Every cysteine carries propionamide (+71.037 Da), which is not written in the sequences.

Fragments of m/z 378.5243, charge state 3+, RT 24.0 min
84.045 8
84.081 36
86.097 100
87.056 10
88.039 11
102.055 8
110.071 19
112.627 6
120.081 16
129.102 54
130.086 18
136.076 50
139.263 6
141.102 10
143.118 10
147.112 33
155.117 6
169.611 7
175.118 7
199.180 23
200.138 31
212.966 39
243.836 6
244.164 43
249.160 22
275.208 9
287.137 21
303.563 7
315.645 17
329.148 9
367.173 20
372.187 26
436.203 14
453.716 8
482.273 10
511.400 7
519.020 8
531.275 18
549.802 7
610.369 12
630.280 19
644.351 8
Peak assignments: 86.097 [imm L/I] | 129.102 [y1-H2O] | 136.076 [imm Y] | 84.081 [imm K-NH3] | 147.112 [y1] | 200.138 [a2] | 372.187 [y7^2] | 287.137 [y5^2] | 630.280 [y6] | 110.071 [imm H] | 130.086 [y1-NH3] | 315.645 [y6^2] | 436.203 [y4] | 88.039 [imm D] | 87.056 [a1] | 453.716 [y8^2]
Top hit: NLYLGHSSDK (0.99)
Molecular formula: C49H76N14O17
Calculated monoisotopic mass: 1132.5513 Da
Intensity explained: 58%
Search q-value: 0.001
Source protein: Haptoglobin (HP, Q2TBU0)
Protein's organism: Bos taurus
Order taken from the database: N1-L2, S7-D9

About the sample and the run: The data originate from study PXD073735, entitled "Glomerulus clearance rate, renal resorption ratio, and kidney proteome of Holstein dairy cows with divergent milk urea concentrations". organism=Bos taurus. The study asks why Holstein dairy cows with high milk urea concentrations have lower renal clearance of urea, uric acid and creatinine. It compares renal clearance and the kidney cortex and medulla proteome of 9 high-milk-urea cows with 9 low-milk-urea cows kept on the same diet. The sample: strain: German Holstein; material: kidney cortex and medulla; medium: total mixed ration, 15% crude protein. Enzymatic digestion was performed using trypsin. Instrument = Q Exactive HF.